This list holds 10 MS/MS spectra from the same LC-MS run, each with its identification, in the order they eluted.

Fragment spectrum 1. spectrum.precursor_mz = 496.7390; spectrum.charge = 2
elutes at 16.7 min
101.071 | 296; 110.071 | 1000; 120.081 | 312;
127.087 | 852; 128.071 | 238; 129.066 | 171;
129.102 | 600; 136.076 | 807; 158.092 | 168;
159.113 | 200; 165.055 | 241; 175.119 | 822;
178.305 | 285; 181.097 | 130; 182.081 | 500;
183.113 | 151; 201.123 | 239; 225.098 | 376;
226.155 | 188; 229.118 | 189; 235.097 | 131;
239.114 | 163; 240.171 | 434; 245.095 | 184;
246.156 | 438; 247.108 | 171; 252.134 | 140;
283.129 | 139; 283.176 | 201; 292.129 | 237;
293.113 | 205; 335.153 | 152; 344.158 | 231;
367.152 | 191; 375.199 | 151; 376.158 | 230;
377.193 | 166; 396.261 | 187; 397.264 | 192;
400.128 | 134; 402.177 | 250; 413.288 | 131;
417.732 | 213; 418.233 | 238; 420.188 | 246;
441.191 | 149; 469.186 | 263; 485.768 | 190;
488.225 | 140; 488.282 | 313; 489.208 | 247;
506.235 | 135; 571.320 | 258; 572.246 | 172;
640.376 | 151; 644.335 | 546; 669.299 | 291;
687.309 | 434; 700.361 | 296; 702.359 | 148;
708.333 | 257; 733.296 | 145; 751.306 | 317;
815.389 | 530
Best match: LDEM[Oxidation]LEAR
Probability: 0.90
Intensity explained: 20%
Protein's organism: Scylla paramamosain
Order not shown by the fragments: L1-D2, E3-M4
Peak identities: {"175.119": "y_1", "246.156": "y_2", "375.199": "y_3", "488.282": "y_4", "229.118": "b_2", "158.092": "y_1-NH3", "571.320": "y_5-CH4SO", "700.361": "y_6-CH4SO", "815.389": "y_7-CH4SO", "201.123": "a_2", "488.225": "parent-NH3++"}

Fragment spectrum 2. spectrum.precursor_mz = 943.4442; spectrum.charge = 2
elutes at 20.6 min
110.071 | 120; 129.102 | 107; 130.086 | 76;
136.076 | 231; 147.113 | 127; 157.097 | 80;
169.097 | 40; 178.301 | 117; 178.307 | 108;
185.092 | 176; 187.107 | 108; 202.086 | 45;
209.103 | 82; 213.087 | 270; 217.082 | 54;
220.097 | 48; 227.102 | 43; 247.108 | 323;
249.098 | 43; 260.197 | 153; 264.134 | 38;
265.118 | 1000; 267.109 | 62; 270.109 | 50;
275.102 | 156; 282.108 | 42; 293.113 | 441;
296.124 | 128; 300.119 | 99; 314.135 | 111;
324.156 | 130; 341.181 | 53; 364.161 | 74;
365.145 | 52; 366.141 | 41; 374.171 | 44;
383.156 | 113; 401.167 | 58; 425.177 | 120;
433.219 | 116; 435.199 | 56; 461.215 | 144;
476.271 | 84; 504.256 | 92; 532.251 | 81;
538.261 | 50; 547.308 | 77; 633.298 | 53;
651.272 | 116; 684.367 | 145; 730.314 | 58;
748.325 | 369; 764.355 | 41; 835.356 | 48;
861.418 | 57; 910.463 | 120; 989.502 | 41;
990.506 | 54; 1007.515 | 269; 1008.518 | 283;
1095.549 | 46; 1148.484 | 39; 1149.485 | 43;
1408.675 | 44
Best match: EYVSPDTSPPEHATDIK
Probability: 0.99
Intensity explained: 75%
Protein's organism: Scylla paramamosain
Order not shown by the fragments: E1-Y2, V3-S8, P10-E11, T14-D15
Peak identities: {"147.113": "y_1", "260.197": "y_2", "476.271": "y_4", "547.308": "y_5", "684.367": "y_6", "910.463": "y_8", "1007.515": "y_9", "504.256": "y_9++", "293.113": "b_2", "129.102": "y_1-H2O", "130.086": "y_1-NH3", "989.502": "y_9-H2O", "275.102": "b_2-H2O", "374.171": "b_3-H2O", "265.118": "a_2", "157.097": "SP-CO internal", "169.097": "VS-H2O internal", "185.092": "SP internal", "187.107": "VS internal", "209.103": "HA internal", "213.087": "PD internal", "217.082": "DT internal", "227.102": "PE internal", "249.098": "EH-H2O internal", "267.109": "EH internal", "282.108": "SPD-H2O internal", "296.124": "PDT-H2O internal", "300.119": "SPD internal", "314.135": "PDT internal", "324.156": "PPE internal", "364.161": "PEH internal", "401.167": "SPDT internal", "425.177": "HATD internal", "435.199": "PEHA internal", "461.215": "PPEH internal", "532.251": "PPEHA internal", "633.298": "PPEHAT internal", "651.272": "PEHATD internal", "110.071": "immonium H", "136.076": "immonium Y", "1008.518": "y_9 M+1"}

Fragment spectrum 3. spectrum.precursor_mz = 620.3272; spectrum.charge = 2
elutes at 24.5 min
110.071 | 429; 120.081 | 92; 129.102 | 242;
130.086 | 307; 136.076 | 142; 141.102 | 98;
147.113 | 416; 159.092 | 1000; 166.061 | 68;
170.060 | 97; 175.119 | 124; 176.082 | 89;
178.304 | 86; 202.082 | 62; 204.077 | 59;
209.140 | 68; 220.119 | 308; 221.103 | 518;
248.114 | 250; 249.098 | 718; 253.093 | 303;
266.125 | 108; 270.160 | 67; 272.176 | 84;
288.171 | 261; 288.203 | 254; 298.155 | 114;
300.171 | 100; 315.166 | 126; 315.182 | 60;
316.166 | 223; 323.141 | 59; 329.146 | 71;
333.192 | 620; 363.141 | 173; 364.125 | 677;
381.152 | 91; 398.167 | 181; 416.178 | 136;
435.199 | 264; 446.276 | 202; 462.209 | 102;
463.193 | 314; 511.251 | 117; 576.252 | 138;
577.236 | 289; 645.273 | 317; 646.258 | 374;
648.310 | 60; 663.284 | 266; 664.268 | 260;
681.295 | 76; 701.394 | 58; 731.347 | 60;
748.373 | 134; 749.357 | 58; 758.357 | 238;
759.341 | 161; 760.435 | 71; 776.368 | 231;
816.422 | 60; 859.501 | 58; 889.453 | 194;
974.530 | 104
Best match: QHDVNSILWK
Probability: 0.99
Intensity explained: 65%
Order not shown by the fragments: Q1-H2, N5-S6
Peak identities: {"147.113": "y_1", "333.192": "y_2", "446.276": "y_3", "760.435": "y_6", "859.501": "y_7", "974.530": "y_8", "266.125": "b_2", "381.152": "b_3", "681.295": "b_6", "129.102": "y_1-H2O", "130.086": "y_1-NH3", "315.182": "y_2-H2O", "316.166": "y_2-NH3", "248.114": "b_2-H2O", "249.098": "b_2-NH3", "363.141": "b_3-H2O", "364.125": "b_3-NH3", "462.209": "b_4-H2O", "463.193": "b_4-NH3", "576.252": "b_5-H2O", "577.236": "b_5-NH3", "663.284": "b_6-H2O", "664.268": "b_6-NH3", "776.368": "b_7-H2O", "889.453": "b_8-H2O", "202.082": "NS internal", "253.093": "HD internal", "272.176": "LW-CO internal", "300.171": "LW internal", "315.166": "NSI internal", "329.146": "DVN internal", "416.178": "DVNS internal", "110.071": "immonium H", "159.092": "immonium W"}

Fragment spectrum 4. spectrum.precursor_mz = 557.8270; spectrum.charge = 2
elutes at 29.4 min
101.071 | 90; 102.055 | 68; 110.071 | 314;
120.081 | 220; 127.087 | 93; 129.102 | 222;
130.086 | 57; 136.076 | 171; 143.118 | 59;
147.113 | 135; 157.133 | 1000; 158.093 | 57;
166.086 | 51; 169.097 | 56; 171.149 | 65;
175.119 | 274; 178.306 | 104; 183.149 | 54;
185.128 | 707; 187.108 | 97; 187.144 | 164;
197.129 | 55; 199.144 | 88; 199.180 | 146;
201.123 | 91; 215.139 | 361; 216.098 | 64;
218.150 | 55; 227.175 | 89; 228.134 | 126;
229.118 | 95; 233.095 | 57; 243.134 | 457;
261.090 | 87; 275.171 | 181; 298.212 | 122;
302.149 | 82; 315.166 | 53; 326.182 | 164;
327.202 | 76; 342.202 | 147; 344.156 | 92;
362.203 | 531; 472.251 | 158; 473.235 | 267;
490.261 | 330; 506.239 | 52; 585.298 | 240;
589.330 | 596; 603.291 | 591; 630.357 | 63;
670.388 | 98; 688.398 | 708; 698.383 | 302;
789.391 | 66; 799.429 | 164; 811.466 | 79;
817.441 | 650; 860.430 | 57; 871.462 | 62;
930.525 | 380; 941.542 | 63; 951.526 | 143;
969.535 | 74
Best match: ALLEVVQSGAK
Probability: 0.99
Intensity explained: 68%
Protein's organism: Scylla paramamosain
Order not shown by the fragments: A1-L2
Peak identities: {"147.113": "y_1", "218.150": "y_2", "275.171": "y_3", "362.203": "y_4", "490.261": "y_5", "589.330": "y_6", "688.398": "y_7", "817.441": "y_8", "930.525": "y_9", "185.128": "b_2", "298.212": "b_3", "129.102": "y_1-H2O", "130.086": "y_1-NH3", "201.123": "y_2-NH3", "472.251": "y_5-H2O", "473.235": "y_5-NH3", "670.388": "y_7-H2O", "799.429": "y_8-H2O", "157.133": "a_2", "171.149": "VV-CO internal", "199.144": "VV internal", "199.180": "LL-CO internal", "215.139": "LE-CO internal", "216.098": "QS internal", "227.175": "LL internal", "228.134": "VQ internal", "229.118": "EV internal", "243.134": "LE internal", "315.166": "VQS internal", "327.202": "VVQ internal", "342.202": "LEV internal", "344.156": "QSGA internal", "101.071": "immonium Q", "102.055": "immonium E"}

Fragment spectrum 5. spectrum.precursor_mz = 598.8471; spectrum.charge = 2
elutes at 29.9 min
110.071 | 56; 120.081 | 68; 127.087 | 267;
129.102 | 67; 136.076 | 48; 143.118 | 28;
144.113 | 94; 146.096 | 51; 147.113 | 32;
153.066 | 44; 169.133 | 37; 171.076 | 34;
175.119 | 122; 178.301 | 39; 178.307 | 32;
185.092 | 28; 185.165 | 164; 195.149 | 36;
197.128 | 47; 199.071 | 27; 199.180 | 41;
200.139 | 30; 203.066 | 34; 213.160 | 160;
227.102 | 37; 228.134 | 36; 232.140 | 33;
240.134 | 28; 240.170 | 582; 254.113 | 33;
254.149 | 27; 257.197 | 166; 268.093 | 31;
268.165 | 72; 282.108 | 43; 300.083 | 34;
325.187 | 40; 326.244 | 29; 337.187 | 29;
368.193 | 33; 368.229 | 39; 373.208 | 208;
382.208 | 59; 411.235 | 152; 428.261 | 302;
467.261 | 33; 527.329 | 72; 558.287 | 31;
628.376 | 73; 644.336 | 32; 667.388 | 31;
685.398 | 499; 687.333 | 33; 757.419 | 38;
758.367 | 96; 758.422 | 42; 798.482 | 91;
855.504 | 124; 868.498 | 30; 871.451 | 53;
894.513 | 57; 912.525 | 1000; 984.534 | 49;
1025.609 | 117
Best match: LVLLAEGQPEK
Probability: 0.90
Intensity explained: 16%
Protein's organism: Scylla paramamosain
Order not shown by the fragments: L1-V2, G7-Q8, P9-E10
Peak identities: {"147.113": "y_1", "373.208": "y_3", "558.287": "y_5", "687.333": "y_6", "758.367": "y_7", "871.451": "y_8", "984.534": "y_9", "213.160": "b_2", "326.244": "b_3", "129.102": "y_1-H2O", "195.149": "b_2-H2O", "185.165": "a_2"}

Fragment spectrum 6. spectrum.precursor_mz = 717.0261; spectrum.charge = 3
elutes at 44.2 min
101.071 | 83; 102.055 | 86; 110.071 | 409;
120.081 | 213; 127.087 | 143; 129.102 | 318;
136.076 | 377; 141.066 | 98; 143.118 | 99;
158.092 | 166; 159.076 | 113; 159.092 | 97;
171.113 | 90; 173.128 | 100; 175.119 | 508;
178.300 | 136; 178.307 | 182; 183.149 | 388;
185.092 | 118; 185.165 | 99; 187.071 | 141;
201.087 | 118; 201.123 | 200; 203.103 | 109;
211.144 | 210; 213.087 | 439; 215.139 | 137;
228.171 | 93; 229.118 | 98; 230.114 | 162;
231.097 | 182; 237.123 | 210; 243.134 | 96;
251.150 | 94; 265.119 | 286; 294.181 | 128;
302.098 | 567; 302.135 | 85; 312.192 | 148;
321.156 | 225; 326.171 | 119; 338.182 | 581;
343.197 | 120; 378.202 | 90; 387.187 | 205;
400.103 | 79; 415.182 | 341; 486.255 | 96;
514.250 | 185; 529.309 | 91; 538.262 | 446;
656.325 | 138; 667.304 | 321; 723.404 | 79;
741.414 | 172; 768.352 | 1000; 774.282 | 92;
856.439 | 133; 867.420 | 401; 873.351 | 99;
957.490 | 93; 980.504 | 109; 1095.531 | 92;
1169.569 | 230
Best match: ADDLVKVDTPDIVTEAEYR
Probability: 0.99
Intensity explained: 66%
Order not shown by the fragments: A1-D2, K6-V7, A16-E17
Peak identities: {"175.119": "y_1", "338.182": "y_2", "538.262": "y_4", "667.304": "y_5", "768.352": "y_6", "867.420": "y_7", "980.504": "y_8", "1095.531": "y_9", "187.071": "b_2", "302.098": "b_3", "415.182": "b_4", "514.250": "b_5", "741.414": "b_7", "856.439": "b_8", "957.490": "b_9", "1169.569": "b_11", "158.092": "y_1-NH3", "321.156": "y_2-NH3", "723.404": "b_7-H2O", "159.076": "a_2", "387.187": "a_4", "486.255": "a_5", "173.128": "VT-CO internal", "185.092": "PD-CO internal", "201.087": "EA internal", "201.123": "VT internal", "203.103": "TE-CO internal", "213.087": "PD internal", "228.171": "VK internal", "229.118": "DL internal", "231.097": "TE internal", "302.135": "TEA internal", "326.171": "PDI internal", "343.197": "KVD internal", "102.055": "immonium E", "136.076": "immonium Y"}

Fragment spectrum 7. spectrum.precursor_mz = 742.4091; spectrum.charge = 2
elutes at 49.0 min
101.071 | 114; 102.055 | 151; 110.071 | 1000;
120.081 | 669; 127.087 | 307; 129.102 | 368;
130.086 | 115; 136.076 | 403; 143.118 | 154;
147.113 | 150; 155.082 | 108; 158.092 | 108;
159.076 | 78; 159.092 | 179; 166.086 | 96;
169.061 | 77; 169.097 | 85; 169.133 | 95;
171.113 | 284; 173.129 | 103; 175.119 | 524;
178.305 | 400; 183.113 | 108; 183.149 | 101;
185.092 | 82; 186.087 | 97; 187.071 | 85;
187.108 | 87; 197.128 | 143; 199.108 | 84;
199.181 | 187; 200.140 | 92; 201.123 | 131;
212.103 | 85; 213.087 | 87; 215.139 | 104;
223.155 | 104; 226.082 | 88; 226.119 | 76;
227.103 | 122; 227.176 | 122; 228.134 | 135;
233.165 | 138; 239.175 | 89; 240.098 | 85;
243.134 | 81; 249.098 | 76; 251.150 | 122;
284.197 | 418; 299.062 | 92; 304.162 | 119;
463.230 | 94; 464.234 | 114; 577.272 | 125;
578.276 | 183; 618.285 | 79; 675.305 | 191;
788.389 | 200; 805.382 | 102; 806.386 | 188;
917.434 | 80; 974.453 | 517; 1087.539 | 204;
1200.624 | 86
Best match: GIILIGEIGGGAEER
Probability: 0.99
Intensity explained: 30%
Protein's organism: Scylla paramamosain
Order not shown by the fragments: G1-I2, G10-E13
Peak identities: {"175.119": "y_1", "304.162": "y_2", "618.285": "y_6", "675.305": "y_7", "788.389": "y_8", "917.434": "y_9", "974.453": "y_10", "1087.539": "y_11", "1200.624": "y_12", "171.113": "b_2", "284.197": "b_3", "158.092": "y_1-NH3", "143.118": "a_2", "186.087": "GGA internal", "228.134": "IGG internal", "102.055": "immonium E"}

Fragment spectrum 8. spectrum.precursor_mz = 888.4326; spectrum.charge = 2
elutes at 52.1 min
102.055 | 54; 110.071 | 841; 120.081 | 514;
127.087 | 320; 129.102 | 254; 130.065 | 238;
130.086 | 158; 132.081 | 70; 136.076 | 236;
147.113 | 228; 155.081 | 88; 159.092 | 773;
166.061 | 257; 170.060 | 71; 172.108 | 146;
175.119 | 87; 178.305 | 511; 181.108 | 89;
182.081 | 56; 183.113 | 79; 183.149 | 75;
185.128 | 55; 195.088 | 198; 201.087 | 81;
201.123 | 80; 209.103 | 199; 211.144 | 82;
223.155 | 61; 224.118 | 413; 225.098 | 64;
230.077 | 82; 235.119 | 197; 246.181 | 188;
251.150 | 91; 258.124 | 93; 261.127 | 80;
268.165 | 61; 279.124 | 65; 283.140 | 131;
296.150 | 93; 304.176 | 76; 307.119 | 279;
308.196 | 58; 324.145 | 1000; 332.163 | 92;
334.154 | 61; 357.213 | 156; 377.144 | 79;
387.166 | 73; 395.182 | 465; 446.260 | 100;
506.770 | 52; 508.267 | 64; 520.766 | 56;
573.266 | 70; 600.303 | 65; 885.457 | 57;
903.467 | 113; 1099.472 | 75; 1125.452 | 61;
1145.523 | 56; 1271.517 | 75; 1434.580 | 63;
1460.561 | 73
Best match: WHAIM[Oxidation]IDNFWAEVK
Probability: 0.90
Intensity explained: 54%
Order not shown by the fragments: W1-H2, M5-W10, A11-E12
Peak identities: {"147.113": "y_1", "246.181": "y_2", "446.260": "y_4", "324.145": "b_2", "395.182": "b_3", "508.267": "b_4", "129.102": "y_1-H2O", "130.086": "y_1-NH3", "357.213": "y_3-H2O", "296.150": "a_2", "181.108": "HA-CO internal", "185.128": "AI internal", "201.087": "AE internal", "209.103": "HA internal", "230.077": "DN internal", "258.124": "WA internal", "261.127": "IM[Oxidation] internal", "332.163": "AIM[Oxidation] internal", "334.154": "FW internal", "377.144": "DNF internal", "387.166": "WAE internal", "102.055": "immonium E", "110.071": "immonium H", "120.081": "immonium F", "159.092": "immonium W"}

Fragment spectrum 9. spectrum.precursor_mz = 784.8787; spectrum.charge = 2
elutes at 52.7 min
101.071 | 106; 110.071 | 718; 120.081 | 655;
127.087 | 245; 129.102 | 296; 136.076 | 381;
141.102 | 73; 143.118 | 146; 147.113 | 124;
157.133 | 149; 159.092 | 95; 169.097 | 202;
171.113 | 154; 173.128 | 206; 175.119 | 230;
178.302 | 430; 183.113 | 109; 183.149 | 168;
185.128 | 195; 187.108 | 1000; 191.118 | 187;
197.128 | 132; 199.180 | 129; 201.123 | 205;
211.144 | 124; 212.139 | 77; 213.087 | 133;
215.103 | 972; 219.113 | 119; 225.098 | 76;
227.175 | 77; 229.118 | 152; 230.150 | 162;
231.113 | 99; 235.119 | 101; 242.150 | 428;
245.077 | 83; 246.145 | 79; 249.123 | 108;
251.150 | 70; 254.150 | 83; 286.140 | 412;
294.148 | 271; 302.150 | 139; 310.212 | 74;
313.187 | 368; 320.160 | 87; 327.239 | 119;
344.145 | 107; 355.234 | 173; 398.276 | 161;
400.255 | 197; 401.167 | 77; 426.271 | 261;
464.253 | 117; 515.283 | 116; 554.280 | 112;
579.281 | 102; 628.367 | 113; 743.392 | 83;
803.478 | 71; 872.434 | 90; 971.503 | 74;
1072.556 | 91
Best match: DVAFTVEDLDGIM[Oxidation]K
Probability: 0.90
Intensity explained: 42%
Protein's organism: Scylla paramamosain
Order not shown by the fragments: D1-V2, F4-L9, G11-I12
Peak identities: {"147.113": "y_1", "294.148": "y_2", "464.253": "y_4", "579.281": "y_5", "215.103": "b_2", "286.140": "b_3", "129.102": "y_1-H2O", "230.150": "y_2-CH4SO", "400.255": "y_4-CH4SO", "515.283": "y_5-CH4SO", "628.367": "y_6-CH4SO", "743.392": "y_7-CH4SO", "872.434": "y_8-CH4SO", "971.503": "y_9-CH4SO", "1072.556": "y_10-CH4SO", "187.108": "a_2", "302.150": "AFT-H2O internal", "320.160": "AFT internal", "344.145": "VED internal", "401.167": "DLDG internal", "120.081": "immonium F"}

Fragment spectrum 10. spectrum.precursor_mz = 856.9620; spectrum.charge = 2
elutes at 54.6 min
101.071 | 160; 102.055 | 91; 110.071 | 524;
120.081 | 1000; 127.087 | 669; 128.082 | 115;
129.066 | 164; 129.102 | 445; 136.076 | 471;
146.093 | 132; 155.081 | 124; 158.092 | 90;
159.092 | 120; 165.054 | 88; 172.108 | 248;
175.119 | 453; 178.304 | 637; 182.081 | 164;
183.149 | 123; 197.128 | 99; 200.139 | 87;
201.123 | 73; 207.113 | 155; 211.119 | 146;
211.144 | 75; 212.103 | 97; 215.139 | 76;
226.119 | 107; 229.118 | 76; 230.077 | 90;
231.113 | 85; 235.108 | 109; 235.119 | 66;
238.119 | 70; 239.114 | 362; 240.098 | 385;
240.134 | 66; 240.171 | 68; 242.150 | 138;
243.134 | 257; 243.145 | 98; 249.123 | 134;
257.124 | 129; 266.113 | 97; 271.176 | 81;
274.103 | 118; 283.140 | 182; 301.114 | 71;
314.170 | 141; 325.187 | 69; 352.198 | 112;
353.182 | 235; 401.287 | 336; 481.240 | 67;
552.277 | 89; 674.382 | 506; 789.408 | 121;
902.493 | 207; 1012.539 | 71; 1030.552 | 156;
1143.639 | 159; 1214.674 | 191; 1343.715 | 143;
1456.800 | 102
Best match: QQLEALQLDTGDLLR
Probability: 0.99
Intensity explained: 37%
Protein's organism: Scylla paramamosain
Order not shown by the fragments: T10-D12
Peak identities: {"175.119": "y_1", "401.287": "y_3", "674.382": "y_6", "789.408": "y_7", "902.493": "y_8", "1030.552": "y_9", "1143.639": "y_10", "1214.674": "y_11", "1343.715": "y_12", "1456.800": "y_13", "257.124": "b_2", "158.092": "y_1-NH3", "271.176": "y_2-NH3", "1012.539": "y_9-H2O", "239.114": "b_2-H2O", "240.098": "b_2-NH3", "352.198": "b_3-H2O", "353.182": "b_3-NH3", "481.240": "b_4-H2O", "552.277": "b_5-H2O", "101.071": "a_1", "274.103": "DTG internal", "314.170": "LEA internal", "102.055": "immonium E"}

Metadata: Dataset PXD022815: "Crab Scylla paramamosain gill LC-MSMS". The material is from Scylla paramamosain. Label-free proteomics of mud crab gills to study responses to low (5 ppt) and high (33 ppt) salinity compared with 25 ppt control, after 6 hours and 10 days of exposure. Three individuals per group were sampled. Proteolytic enzyme: trypsin. The mass spectrometer used was Orbitrap Fusion Lumos, with HCD as the fragmentation method.